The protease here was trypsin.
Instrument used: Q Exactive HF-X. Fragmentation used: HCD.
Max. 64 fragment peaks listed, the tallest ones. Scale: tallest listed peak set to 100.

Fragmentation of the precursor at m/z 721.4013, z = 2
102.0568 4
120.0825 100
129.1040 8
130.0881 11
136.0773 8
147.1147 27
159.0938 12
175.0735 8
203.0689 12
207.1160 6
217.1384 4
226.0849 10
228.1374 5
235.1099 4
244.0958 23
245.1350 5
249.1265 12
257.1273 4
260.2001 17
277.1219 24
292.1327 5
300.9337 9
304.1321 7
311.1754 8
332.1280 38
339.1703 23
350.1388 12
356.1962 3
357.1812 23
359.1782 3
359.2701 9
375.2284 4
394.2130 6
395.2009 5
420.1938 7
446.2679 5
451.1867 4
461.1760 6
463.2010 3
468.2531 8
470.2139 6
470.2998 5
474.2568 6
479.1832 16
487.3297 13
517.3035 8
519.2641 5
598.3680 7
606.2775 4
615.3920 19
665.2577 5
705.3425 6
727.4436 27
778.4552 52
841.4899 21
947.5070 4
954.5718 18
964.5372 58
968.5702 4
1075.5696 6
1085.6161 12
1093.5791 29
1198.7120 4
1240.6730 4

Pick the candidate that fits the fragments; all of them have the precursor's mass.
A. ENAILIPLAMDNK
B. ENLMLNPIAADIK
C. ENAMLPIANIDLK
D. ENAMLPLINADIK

Option B: ENLMLNPIAADIK. b and y ion matches: 2 for A, 11 for B, 4 for C and 5 for D.

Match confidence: 0.99
Identified fragments: 147.1147 (y1), 260.2001 (y2), 375.2284 (y3), 446.2679 (y4), 517.3035 (y5), 727.4436 (y7), 841.4899 (y8), 954.5718 (y9), 1085.6161 (y10), 1198.7120 (y11), 244.0958 (b2), 357.1812 (b3), 129.1040 (y1-H2O), 130.0881 (y1-NH3), 226.0849 (b2-H2O), 339.1703 (b3-H2O), 470.2139 (b4-H2O), 102.0568 (a1), 359.1782 (internal NLM), 468.2531 (internal PIAAD)
Probably mixed in: DSFEWYQQVIK (2+, m/z 721.86): 203.0689 (b2), 350.1388 (b3), 359.2701 (y3), 479.1832 (b4), 487.3297 (y4), 615.3920 (y5), 778.4552 (y6), 964.5372 (y7), 1093.5791 (y8)